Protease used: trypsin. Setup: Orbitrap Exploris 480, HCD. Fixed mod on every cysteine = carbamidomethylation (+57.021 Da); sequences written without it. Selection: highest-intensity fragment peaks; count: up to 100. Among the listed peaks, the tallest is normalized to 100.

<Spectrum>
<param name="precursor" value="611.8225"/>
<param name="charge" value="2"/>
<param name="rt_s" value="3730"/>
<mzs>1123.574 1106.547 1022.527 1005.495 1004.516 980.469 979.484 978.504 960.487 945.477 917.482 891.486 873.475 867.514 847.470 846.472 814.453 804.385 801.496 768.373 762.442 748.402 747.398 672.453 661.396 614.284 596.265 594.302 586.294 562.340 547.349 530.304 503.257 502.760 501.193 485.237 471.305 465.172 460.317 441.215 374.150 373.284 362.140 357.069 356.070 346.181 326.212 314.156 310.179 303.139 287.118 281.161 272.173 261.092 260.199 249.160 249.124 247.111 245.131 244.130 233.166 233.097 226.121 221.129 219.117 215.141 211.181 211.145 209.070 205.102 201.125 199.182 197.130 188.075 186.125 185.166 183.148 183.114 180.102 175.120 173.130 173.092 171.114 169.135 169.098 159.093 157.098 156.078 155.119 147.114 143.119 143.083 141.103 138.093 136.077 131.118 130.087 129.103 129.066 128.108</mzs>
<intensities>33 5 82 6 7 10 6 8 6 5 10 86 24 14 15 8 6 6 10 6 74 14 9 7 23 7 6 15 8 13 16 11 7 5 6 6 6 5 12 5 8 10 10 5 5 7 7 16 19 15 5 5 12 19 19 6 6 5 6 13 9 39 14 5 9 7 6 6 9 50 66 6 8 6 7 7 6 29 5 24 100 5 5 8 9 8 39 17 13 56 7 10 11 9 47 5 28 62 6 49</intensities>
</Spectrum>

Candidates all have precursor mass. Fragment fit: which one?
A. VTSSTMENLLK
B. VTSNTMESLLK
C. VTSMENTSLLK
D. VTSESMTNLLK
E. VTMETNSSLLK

E, sequence VTMETNSSLLK. Totals of matched b and y ions: 7 for A, 7 for B, 7 for C, 6 for D and 11 for E.

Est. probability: 0.99
Matched peaks:
173.130  a2+
891.486  y8+
1022.527  y9+
762.442  y7+
201.125  b2+
129.103  y1-H2O+
147.114  y1+
205.102  TM-CO internal
233.097  TM internal
1123.574  y10+
183.114  b2-H2O+
130.087  y1-NH3+
873.475  y8-H2O+
661.396  y6+
261.092  ME internal
260.199  y2+
547.349  y5+
314.156  b3-H2O+
460.317  y4+
373.284  y3+
362.140  TME internal
1004.516  y9-H2O+
503.257  y9-NH3++
1005.495  y9-NH3+
1106.547  y10-NH3+
502.760  y9-H2O++